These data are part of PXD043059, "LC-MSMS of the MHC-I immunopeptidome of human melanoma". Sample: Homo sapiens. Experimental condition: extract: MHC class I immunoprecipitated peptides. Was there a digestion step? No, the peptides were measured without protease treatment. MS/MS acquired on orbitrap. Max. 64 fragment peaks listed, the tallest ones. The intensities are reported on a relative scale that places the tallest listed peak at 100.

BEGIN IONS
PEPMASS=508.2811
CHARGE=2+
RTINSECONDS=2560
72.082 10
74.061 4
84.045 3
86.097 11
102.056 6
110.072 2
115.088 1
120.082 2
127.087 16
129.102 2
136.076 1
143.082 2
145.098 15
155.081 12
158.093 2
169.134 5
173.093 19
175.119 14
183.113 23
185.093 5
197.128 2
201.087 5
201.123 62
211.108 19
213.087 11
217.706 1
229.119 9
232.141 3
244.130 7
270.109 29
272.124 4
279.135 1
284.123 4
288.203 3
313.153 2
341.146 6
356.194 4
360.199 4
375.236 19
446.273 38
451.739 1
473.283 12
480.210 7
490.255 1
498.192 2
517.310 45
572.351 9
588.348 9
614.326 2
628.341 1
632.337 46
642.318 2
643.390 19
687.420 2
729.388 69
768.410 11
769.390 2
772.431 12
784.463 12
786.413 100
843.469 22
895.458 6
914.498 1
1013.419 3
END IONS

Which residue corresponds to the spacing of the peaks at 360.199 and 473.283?
Spacing 113.084 -> leucine or isoleucine (L/I), residue mass 113.084.

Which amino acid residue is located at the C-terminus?
Arginine, R.

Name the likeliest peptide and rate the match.
* TAAEAVLQGR | 99%

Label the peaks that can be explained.
72.082 immonium V, 74.061 a1, 84.045 immonium E-18, 86.097 immonium L/I, 102.056 immonium E, 145.098 a2, 155.081 b2-18, 158.093 y1-17, 173.093 b2, 175.119 y1, 232.141 y2, 244.130 b3, 272.124 int(AAE), 360.199 y3, 473.283 y4, 572.351 y5, 643.390 y6, 772.431 y7, 843.469 y8, 914.498 y9
Likely also present: EVGPDAASLR, charge 2, m/z 507.77; its peaks: 229.119 b2, 288.203 y2, 375.236 y3, 446.273 y4, 517.310 y5, 632.337 y6, 729.388 y7, 786.413 y8